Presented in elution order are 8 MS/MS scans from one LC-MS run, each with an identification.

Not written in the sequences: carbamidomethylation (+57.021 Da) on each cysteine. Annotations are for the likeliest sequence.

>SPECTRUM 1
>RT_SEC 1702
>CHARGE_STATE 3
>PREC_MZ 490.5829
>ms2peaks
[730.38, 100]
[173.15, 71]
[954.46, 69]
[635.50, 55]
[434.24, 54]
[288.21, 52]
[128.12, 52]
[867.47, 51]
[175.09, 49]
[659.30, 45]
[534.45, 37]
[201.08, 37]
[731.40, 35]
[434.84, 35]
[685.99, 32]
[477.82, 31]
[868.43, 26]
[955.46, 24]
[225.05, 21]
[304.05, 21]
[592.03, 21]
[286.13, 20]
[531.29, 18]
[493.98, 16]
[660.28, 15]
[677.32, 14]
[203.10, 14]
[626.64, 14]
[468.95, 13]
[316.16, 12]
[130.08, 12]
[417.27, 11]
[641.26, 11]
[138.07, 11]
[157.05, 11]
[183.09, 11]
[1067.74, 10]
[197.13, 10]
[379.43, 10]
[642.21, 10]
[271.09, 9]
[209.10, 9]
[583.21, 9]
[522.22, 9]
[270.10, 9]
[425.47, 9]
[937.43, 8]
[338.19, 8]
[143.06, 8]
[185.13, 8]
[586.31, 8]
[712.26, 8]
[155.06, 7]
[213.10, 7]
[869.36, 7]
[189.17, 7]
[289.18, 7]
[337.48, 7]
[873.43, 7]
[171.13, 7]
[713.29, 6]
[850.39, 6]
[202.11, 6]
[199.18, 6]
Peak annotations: 175.09 -> y1, 288.21 -> y2, 417.27 -> y3, 209.10 -> y3^2+, 531.29 -> y4, 659.30 -> y5, 730.38 -> y6, 867.47 -> y7, 434.24 -> y7^2+, 954.46 -> y8, 477.82 -> y8^2+, 534.45 -> y9^2+, 635.50 -> y11^2+, 685.99 -> y12^2+, 201.08 -> b2, 157.05 -> y1-18, 641.26 -> y5-18, 850.39 -> y7-17, 937.43 -> y8-17, 468.95 -> y8-18^2+, 183.09 -> b2-18, 173.15 -> a2, 270.10 -> b3-18 or y2-18, 271.09 -> y2-17 or b3-17, 592.03 -> y10^2+ or b11^2+, 677.32 -> y12-17^2+ or y12-18^2+, 660.28 -> y5 isotope, 731.40 -> y6 isotope, 868.43 -> y7 isotope, 955.46 -> y8 isotope
Rank 1: VTSDLSHAQNELR
Posterior probability: 99%
Not ruled out: -

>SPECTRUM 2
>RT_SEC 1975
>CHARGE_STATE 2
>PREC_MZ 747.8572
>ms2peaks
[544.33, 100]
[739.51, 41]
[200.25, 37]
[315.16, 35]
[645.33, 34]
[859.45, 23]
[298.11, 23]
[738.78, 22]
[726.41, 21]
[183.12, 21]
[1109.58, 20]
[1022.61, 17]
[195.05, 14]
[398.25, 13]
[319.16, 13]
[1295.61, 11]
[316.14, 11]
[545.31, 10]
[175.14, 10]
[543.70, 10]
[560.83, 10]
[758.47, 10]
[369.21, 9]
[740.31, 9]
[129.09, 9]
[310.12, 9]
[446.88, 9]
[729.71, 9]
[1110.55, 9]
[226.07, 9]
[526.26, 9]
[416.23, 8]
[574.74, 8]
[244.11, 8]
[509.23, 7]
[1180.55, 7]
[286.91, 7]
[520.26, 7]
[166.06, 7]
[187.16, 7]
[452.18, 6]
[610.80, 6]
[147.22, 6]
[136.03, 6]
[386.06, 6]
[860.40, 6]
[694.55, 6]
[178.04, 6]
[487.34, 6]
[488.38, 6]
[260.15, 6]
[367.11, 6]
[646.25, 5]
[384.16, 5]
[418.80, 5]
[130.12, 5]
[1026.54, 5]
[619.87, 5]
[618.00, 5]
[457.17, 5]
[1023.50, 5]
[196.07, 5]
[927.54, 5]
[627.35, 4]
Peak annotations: 147.22 -> y1, 319.16 -> y3, 544.33 -> y5, 645.33 -> y6, 758.47 -> y7, 859.45 -> y8, 1022.61 -> y9, 1109.58 -> y10, 1180.55 -> y11, 1295.61 -> y12, 200.25 -> b2, 315.16 -> b3, 386.06 -> b4, 129.09 -> y1-18, 244.11 -> y2-18, 526.26 -> y5-18, 627.35 -> y6-18, 183.12 -> b2-17, 298.11 -> b3-17, 369.21 -> b4-17, 738.78 -> p-18^2+, 136.03 -> immonium Y, 545.31 -> y5 isotope, 646.25 -> y6 isotope, 860.40 -> y8 isotope, 1023.50 -> y9 isotope, 1110.55 -> y10 isotope
Rank 1: AQDASYTLTPQGDK
Posterior probability: 99%
Not ruled out: -

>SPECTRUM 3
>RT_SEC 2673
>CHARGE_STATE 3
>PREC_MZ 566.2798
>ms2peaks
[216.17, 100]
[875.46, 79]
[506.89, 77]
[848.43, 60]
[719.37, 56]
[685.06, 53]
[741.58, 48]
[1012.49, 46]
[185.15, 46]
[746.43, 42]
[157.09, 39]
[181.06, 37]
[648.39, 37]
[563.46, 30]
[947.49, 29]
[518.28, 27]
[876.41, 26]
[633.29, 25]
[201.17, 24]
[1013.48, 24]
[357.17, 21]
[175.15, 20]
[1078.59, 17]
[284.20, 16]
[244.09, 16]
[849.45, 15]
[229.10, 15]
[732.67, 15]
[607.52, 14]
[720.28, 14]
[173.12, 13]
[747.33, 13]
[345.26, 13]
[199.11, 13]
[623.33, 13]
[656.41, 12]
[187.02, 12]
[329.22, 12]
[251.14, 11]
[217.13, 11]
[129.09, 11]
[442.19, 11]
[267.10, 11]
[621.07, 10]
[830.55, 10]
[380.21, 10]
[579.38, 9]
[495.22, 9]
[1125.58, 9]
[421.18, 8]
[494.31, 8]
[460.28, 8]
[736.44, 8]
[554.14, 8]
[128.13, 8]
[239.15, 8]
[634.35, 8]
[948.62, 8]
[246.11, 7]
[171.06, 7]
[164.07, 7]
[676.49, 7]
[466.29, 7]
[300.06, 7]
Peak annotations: 175.15 -> y1, 518.28 -> y5, 633.29 -> y6, 746.43 -> y7, 875.46 -> y8, 1012.49 -> y9, 506.89 -> y9^2+, 1125.58 -> y10, 563.46 -> y10^2+, 621.07 -> y11^2+, 656.41 -> y12^2+, 685.06 -> y13^2+, 741.58 -> y14^2+, 216.17 -> b2, 329.22 -> b3, 157.09 -> y1-18, 199.11 -> b2-17, 634.35 -> y6 isotope, 747.33 -> y7 isotope, 876.41 -> y8 isotope, 1013.48 -> y9 isotope
Rank 1: SQLGADIHEIDNAASR
Posterior probability: 99%
Not ruled out: -

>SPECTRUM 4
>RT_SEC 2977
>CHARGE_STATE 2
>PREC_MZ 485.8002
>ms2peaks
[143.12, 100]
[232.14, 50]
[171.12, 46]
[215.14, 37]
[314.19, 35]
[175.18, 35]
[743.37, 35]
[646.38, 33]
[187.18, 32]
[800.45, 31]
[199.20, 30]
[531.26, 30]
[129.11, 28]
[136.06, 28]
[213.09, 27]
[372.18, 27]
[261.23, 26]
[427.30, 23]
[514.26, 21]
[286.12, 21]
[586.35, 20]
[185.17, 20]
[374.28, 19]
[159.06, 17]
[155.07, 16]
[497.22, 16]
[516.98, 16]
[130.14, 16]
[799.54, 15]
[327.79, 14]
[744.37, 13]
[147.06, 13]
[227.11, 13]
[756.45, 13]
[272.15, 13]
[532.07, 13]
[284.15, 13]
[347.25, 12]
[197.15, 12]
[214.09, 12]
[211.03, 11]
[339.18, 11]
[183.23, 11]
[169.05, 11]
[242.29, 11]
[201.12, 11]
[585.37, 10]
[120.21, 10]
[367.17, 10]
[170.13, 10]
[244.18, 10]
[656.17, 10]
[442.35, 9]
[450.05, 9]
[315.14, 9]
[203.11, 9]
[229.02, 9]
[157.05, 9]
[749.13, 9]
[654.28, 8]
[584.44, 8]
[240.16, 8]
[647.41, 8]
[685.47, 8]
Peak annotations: 147.06 -> y1, 261.23 -> y2, 374.28 -> y3, 586.35 -> y5, 685.47 -> y6, 800.45 -> y7, 171.12 -> b2, 286.12 -> b3, 129.11 -> y1-18, 367.17 -> b4-18, 143.12 -> a2, 244.18 -> y4^2+ or y2-17
Rank 1: AVDVVLLNK
Posterior probability: 99%
Not ruled out: -

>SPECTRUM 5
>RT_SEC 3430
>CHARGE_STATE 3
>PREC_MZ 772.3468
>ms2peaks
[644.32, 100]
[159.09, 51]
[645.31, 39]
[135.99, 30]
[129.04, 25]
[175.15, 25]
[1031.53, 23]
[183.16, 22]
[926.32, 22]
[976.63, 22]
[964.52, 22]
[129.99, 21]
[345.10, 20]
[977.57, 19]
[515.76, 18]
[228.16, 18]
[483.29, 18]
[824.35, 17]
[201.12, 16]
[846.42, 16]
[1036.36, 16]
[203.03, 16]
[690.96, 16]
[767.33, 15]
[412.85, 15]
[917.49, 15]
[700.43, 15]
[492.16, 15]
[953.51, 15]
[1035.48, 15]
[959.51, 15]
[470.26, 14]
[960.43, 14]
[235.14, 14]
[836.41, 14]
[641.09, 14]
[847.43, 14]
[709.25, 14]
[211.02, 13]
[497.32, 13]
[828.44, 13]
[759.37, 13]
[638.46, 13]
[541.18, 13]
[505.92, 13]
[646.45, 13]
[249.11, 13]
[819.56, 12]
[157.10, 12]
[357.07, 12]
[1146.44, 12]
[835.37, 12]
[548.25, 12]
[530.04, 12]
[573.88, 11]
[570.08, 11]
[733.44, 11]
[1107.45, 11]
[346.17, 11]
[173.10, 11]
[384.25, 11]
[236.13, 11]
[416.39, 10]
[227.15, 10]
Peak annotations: 175.15 -> y1, 835.37 -> y7, 964.52 -> y8, 1035.48 -> y9, 470.26 -> b4, 638.46 -> b6, 767.33 -> b7, 384.25 -> b7^2+, 824.35 -> b8, 412.85 -> b8^2+, 505.92 -> b9^2+, 570.08 -> b11^2+, 641.09 -> b13^2+, 157.10 -> y1-18, 644.32 -> y13-18^2+, 159.09 -> immonium W
Rank 1: HFANPAEGWAGAAAETCAEAQR
Posterior probability: 99%
Not ruled out: -

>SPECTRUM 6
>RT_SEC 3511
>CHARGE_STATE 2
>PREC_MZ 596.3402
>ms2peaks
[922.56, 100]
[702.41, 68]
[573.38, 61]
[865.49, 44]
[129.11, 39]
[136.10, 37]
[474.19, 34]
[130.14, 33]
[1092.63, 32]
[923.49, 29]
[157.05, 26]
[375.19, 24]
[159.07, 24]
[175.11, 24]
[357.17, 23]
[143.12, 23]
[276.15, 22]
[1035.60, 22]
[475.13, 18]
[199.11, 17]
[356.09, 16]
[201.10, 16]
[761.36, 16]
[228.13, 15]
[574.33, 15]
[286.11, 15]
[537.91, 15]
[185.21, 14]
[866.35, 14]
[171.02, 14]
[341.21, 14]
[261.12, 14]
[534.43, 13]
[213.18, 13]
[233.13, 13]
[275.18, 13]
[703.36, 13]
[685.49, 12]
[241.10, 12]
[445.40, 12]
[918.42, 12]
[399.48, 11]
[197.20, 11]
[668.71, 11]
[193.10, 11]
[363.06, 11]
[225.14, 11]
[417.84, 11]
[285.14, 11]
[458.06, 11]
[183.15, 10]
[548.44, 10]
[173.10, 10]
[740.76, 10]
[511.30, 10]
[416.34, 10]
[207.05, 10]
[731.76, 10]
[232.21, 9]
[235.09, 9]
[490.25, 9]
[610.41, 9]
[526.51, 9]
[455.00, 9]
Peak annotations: 175.11 -> y1, 276.15 -> y2, 375.19 -> y3, 474.19 -> y4, 573.38 -> y5, 702.41 -> y6, 865.49 -> y7, 922.56 -> y8, 1035.60 -> y9, 1092.63 -> y10, 157.05 -> b2, 490.25 -> b5, 129.11 -> a2, 136.10 -> immonium Y, 574.33 -> y5 isotope, 703.36 -> y6 isotope, 866.35 -> y7 isotope, 923.49 -> y8 isotope
Rank 1: VGLGYEVVVTR
Posterior probability: 99%
Not ruled out: -

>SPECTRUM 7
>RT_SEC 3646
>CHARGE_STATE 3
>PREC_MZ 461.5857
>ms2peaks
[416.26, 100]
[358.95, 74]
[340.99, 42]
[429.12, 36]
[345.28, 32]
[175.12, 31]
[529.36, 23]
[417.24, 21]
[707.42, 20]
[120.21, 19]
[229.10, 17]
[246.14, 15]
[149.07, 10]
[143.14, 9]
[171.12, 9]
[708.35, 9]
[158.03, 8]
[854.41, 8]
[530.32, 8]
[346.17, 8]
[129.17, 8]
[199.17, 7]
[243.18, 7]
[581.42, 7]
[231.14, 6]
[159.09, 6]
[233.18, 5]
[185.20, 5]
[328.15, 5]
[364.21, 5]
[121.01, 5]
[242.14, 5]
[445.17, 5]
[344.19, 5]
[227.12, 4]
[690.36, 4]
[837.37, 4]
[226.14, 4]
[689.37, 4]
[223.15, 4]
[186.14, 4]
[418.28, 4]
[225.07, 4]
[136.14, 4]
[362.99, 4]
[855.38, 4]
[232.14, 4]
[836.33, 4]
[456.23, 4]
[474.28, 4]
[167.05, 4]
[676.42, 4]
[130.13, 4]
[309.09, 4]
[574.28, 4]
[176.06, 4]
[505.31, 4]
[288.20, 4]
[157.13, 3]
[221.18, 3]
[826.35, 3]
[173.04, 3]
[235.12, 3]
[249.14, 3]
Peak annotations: 175.12 -> y1, 246.14 -> y2, 345.28 -> y3, 416.26 -> y4, 529.36 -> y5, 676.42 -> y6, 243.18 -> b2, 344.19 -> b3, 707.42 -> b6, 854.41 -> b7, 157.13 -> y1-18, 158.03 -> y1-17, 229.10 -> y2-17, 226.14 -> b2-17, 474.28 -> b4-17, 574.28 -> b5-18, 689.37 -> b6-18, 120.21 -> immonium F, 417.24 -> y4 isotope, 530.32 -> y5 isotope, 708.35 -> b6 isotope, 855.38 -> b7 isotope
Rank 1: KNTFTDFIAVAR
Posterior probability: 99%
Not ruled out: -

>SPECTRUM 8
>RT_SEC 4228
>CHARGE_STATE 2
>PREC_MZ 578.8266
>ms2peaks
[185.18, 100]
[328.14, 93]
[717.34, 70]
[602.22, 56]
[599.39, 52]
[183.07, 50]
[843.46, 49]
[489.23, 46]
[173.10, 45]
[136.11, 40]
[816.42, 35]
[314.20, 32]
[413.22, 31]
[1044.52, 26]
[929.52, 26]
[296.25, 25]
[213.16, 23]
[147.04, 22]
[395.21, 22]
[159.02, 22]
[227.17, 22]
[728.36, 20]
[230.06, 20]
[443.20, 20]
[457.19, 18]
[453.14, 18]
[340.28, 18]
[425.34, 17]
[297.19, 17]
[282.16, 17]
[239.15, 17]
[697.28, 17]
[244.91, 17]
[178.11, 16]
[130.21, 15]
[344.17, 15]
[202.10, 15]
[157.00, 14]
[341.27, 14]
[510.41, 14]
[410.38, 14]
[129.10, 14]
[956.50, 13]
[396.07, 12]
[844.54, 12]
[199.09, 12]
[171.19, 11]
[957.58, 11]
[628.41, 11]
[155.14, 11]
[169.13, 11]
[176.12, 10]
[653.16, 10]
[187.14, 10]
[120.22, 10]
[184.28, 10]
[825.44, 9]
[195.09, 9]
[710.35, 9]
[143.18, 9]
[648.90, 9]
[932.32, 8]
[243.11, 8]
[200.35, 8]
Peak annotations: 147.04 -> y1, 599.39 -> y5, 728.36 -> y6, 843.46 -> y7, 956.50 -> y8, 314.20 -> b3, 129.10 -> y1-18, 243.11 -> y2-17, 825.44 -> y7-18, 183.07 -> b2-18, 296.25 -> b3-18, 173.10 -> a2, 844.54 -> y7 isotope
Rank 1: LSLDEPELLK
Posterior probability: 99%
Not ruled out: -

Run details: Species sampled: Mycolicibacterium smegmatis. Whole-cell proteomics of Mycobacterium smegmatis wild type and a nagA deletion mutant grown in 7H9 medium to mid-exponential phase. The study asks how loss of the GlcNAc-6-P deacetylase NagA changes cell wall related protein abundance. Sample details: material: whole cells; medium: Middlebrook 7H9; time: mid-exponential phase (OD600 0.8); genotype: nagA deletion mutant. The protease here was trypsin. Tandem mass spectra were obtained on Orbitrap Fusion. Low-resolution MS/MS; allow 0.5 m/z on fragment masses.